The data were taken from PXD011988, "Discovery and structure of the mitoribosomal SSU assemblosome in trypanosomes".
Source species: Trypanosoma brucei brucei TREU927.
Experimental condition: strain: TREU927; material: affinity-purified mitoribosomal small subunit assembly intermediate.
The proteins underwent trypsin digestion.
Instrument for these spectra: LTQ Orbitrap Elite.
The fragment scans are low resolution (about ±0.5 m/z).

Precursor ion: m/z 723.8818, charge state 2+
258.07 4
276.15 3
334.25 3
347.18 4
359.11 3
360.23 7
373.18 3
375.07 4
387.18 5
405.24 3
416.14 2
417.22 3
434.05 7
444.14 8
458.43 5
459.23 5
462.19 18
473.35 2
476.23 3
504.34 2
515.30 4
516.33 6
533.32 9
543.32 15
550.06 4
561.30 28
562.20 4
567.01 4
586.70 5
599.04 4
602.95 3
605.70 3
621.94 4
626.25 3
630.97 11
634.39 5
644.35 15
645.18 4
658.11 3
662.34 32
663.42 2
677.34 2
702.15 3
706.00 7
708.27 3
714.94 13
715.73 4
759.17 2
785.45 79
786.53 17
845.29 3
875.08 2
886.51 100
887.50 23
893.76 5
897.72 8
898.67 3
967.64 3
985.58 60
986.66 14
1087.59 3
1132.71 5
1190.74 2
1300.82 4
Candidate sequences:
- GEAGFVTPNTLNVK (99%)
Cleavages seen: 8 of 13 | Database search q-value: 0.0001 | From protein: Dihydrolipoyl dehydrogenase (Q04933) | Species: Trypanosoma brucei | Observed mass: 1445.749 Da | Order taken from the database: G1-E2, P8-T10, N12-K14
Assignments: y(3) = 360.23 | y(4) = 473.35 | y(7) = 785.45 | y(8) = 886.51 | y(9) = 985.58 | y(10) = 1132.71 | y(12) 2+ = 630.97 | b(3) = 258.07 | b(5) = 462.19 | b(6) = 561.30 | b(7) = 662.34 | b(11) = 1087.59 | y(9)-H2O = 967.64 | b(5)-H2O = 444.14 | b(6)-H2O = 543.32 | b(7)-H2O = 644.35 | a(6) = 533.32 | precursor-H2O 2+ = 714.94 | b(6) M+1 = 562.20 | b(7)-H2O M+1 = 645.18 | b(7) M+1 = 663.42 | y(7) M+1 = 786.53 | y(8) M+1 = 887.50 | y(9) M+1 = 986.66